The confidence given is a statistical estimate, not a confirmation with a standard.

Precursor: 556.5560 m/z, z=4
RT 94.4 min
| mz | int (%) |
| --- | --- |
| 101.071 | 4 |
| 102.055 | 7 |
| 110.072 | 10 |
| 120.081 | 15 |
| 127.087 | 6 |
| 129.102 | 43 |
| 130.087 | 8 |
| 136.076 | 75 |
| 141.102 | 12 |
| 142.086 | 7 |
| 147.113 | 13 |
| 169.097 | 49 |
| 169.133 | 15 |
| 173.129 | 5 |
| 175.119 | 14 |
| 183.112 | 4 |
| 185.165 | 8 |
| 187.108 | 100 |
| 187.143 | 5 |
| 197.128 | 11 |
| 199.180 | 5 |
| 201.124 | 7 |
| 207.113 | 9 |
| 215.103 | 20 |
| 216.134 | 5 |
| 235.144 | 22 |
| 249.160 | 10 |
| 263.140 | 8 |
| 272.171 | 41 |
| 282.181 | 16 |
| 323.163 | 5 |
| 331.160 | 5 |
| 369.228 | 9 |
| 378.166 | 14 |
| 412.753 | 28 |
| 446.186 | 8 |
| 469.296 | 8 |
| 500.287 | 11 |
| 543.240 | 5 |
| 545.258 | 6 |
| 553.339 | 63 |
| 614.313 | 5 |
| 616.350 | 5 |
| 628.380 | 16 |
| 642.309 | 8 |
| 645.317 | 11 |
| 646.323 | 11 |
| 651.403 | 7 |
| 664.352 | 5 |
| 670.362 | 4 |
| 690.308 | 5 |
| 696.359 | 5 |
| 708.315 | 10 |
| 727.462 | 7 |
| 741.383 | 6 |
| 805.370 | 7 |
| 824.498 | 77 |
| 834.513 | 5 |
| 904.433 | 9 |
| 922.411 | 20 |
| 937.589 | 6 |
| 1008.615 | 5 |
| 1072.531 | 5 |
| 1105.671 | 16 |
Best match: DVYVDSKDPVPALPVKVEPR
How sure: 0.99
Chemical formula: C101H163N25O31
Monoisotopic mass: 2222.1947 Da
Error: +0.1 ppm
Explained intensity: 71%
Backbone bonds with an ion: 11 of 19
From protein: NADH dehydrogenase [ubiquinone] 1 alpha subcomplex assembly factor 4 (Ndufaf4, Q9D1H6)
Position in protein: 67-86
Order not fixed by the main ion series: D1-V2, V4-D8, P9-V10, P14-V15, V17-E18
Matched peaks: imm(E) = 102.055, imm(Y) = 136.076, int PA-CO = 141.102, int PA = 169.097, int PV-CO = 169.133, y1 = 175.119, a2 = 187.108, int PV = 197.128, b2 = 215.103, int SK = 216.134, int VY-CO = 235.144, int VY = 263.140, y2 = 272.171, int PAL = 282.181, int DSK = 331.160, y10+++ = 369.228, b3 = 378.166, y7++ = 412.753, int DSKD = 446.186, y8++ = 469.296, y4 = 500.287, y10++ = 553.339, y5 = 628.380, y12++ = 651.403, y7 = 824.498, b8 = 922.411, y8 = 937.589, y9 = 1008.615, y10 = 1105.671

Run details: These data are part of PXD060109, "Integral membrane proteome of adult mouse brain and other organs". The sample was sourced from Mus musculus. The sample: genotype: wild type; material: skeletal muscle; extract: integral membrane fraction (carbonate-extracted); time: adult. Enzyme used for proteolysis: trypsin.